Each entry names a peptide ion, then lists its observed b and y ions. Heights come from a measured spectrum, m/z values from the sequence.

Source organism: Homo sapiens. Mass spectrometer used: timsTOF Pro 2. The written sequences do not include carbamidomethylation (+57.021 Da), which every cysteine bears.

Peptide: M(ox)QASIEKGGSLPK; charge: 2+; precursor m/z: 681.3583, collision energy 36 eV
1214.674;28.74 (y12)
1118.551;28.74 (b11)
1086.615;67.04 (y11)
1015.578;48.93 (y10)
1005.467;30.86 (b10)
928.546;43.63 (y9)
815.462;10.64 (y8)
804.392;30.86 (b7)
686.420;100.00 (y7)
676.297;39.36 (b6)
558.325;12.77 (y6)
501.303;53.17 (y5)
434.170;73.39 (b4)
347.138;24.46 (b3)
244.166;63.82 (y2)

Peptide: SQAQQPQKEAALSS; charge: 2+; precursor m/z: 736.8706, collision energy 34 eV
1280.659;29.57 (b12)
1257.643;9.85 (y12)
1167.575;33.01 (b11)
1096.538;18.71 (b10)
1058.548;13.31 (y10)
1025.501;23.16 (b9)
930.489;46.80 (y9)
896.458;15.76 (b8)
833.436;22.66 (y8)
768.363;11.82 (b7)
705.378;19.70 (y7)
640.305;5.42 (b6)
577.283;27.10 (y6)
543.252;100.00 (b5)
448.240;26.10 (y5)
377.203;25.61 (y4)
306.166;60.60 (y3)
287.135;34.99 (b3)
216.098;12.32 (b2)

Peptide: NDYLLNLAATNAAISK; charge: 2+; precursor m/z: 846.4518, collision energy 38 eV
1458.759;6.49 (b14)
1345.675;14.60 (b13)
1299.763;17.57 (y13)
1203.600;2.97 (b11)
1186.679;18.92 (y12)
1089.557;11.89 (b10)
1073.595;64.06 (y11)
988.510;21.62 (b9)
959.552;16.76 (y10)
917.473;25.42 (b8)
846.468;85.16 (y9)
846.436;44.87 (b7)
775.431;100.00 (y8)
733.352;21.89 (b6)
704.394;18.92 (y7)
619.309;30.27 (b5)
603.346;16.76 (y6)
506.225;82.18 (b4)
489.303;14.87 (y5)
418.266;26.76 (y4)
393.140;56.49 (b3)
347.229;16.76 (y3)
234.145;31.88 (y2)
230.077;14.05 (b2)

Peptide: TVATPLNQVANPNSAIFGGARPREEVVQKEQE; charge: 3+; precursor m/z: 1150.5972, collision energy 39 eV
1377.202;62.30 (y25^2+)
1228.120;100.00 (y22^2+)
995.552;30.44 (b10)
924.515;79.69 (b9)
825.446;82.62 (b8)
583.345;92.77 (b6)
373.208;89.84 (b4)

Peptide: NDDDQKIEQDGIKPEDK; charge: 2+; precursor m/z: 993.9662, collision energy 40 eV
1499.697;37.92 (b13)
1371.602;20.26 (b12)
1201.497;13.72 (b10)
1158.564;36.60 (y10)
1086.470;9.80 (b9)
1029.521;7.19 (y9)
901.463;23.54 (y8)
786.436;46.41 (y7)
716.285;33.33 (b6)
616.330;33.98 (y5)
488.235;100.00 (y4)
460.131;82.37 (b4)
262.140;40.53 (y2)

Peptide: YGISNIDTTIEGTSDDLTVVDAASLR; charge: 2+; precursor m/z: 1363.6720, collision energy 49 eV
1519.760;70.85 (y15)
1365.653;66.65 (b13)
1361.691;63.87 (y13)
1159.632;30.57 (y11)
1044.605;13.89 (y10)
965.457;13.89 (b9)
931.521;29.17 (y9)
864.410;70.85 (b8)
830.473;90.28 (y8)
731.405;34.72 (y7)
648.335;56.93 (b6)
632.336;100.00 (y6)
517.309;94.43 (y5)

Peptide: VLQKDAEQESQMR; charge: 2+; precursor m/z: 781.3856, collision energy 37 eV
1387.652;15.49 (b12)
1349.611;33.81 (y11)
1221.553;63.38 (y10)
1093.458;88.72 (y9)
978.431;66.21 (y8)
912.479;83.11 (b8)
907.394;39.43 (y7)
784.420;60.55 (b7)
778.351;73.24 (y6)
655.377;83.11 (b6)
650.293;61.96 (y5)
584.340;100.00 (b5)
521.250;15.49 (y4)
469.313;91.55 (b4)
341.218;43.65 (b3)

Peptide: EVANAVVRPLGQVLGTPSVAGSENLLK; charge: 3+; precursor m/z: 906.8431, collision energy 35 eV
1604.912;11.83 (b16)
1446.843;20.97 (b14)
1385.763;20.43 (y14)
1333.759;21.51 (b13)
1272.679;26.34 (y13)
1245.706;37.65 (y25^2+)
1234.690;26.88 (b12)
1215.658;12.90 (y12)
1153.166;31.18 (y23^2+)
1117.647;42.48 (y22^2+)
1116.603;42.48 (b23^2+)
1114.610;60.74 (y11)
1068.113;21.51 (y21^2+)
1049.610;5.38 (b10)
1018.579;20.43 (y20^2+)
1017.557;15.59 (y10)
1008.565;5.38 (b21^2+)
980.055;24.19 (b20^2+)
944.536;25.27 (b19^2+)
940.528;24.73 (y19^2+)
936.526;22.58 (b9)
930.525;24.19 (y9)
851.486;23.66 (b17^2+)
839.473;21.51 (b8)
835.460;18.82 (y17^2+)
831.457;13.44 (y8)
802.960;40.87 (b16^2+)
760.420;5.91 (y7)
752.436;43.02 (b15^2+)
742.920;26.34 (y15^2+)
723.925;27.42 (b14^2+)
703.398;29.03 (y6)
693.385;32.79 (y14^2+)
683.372;47.85 (b7)
667.383;39.79 (b13^2+)
636.843;25.27 (y13^2+)
617.849;31.71 (b12^2+)
616.366;13.44 (y5)
608.333;26.88 (y12^2+)
584.304;25.27 (b6)
557.809;100.00 (y11^2+)
553.819;38.72 (b11^2+)
485.235;40.33 (b5)
260.197;37.08 (y2)

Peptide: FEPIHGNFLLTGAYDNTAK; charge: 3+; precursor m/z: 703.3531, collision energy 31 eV
1168.615;21.26 (b10)
1166.605;29.88 (y11)
1055.531;43.68 (b9)
1053.521;25.29 (y10)
942.447;45.97 (b8)
940.437;74.12 (y9)
916.471;35.62 (y17^2+)
895.431;6.32 (b16^2+)
839.389;100.00 (y8)
838.409;12.07 (b15^2+)
811.402;21.26 (y15^2+)
795.378;21.26 (b7)
782.368;72.41 (y7)
780.896;36.79 (b14^2+)
742.873;18.40 (y14^2+)
714.362;35.06 (y13^2+)
711.331;34.47 (y6)
699.364;30.47 (b13^2+)
681.336;37.35 (b6)
663.846;27.00 (b12^2+)
635.335;55.76 (b11^2+)
624.314;35.06 (b5)
584.811;35.06 (b10^2+)
548.267;25.29 (y5)
528.269;35.06 (b9^2+)
527.264;12.65 (y10^2+)
487.255;5.75 (b4)
471.727;37.94 (b8^2+)
470.722;41.94 (y9^2+)
433.241;35.06 (y4)
356.169;58.06 (y6^2+)
277.118;49.41 (b2)

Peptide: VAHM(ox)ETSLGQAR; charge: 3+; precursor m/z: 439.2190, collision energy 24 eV
772.329;22.12 (b7)
732.400;23.01 (y7)
685.297;24.78 (b6)
631.352;25.66 (y6)
584.250;37.16 (b5)
544.320;21.24 (y5)
535.750;21.24 (b10^2+)
455.207;47.78 (b4)
431.236;100.00 (y4)
431.225;24.78 (y8^2+)
386.668;50.44 (b7^2+)
374.215;37.16 (y3)
308.172;53.08 (b3)

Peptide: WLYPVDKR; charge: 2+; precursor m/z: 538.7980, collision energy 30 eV
902.477;1.86 (b7)
890.509;36.65 (y7)
777.425;100.00 (y6)
614.362;9.63 (y5)
418.241;10.25 (y3)
300.171;13.20 (b2)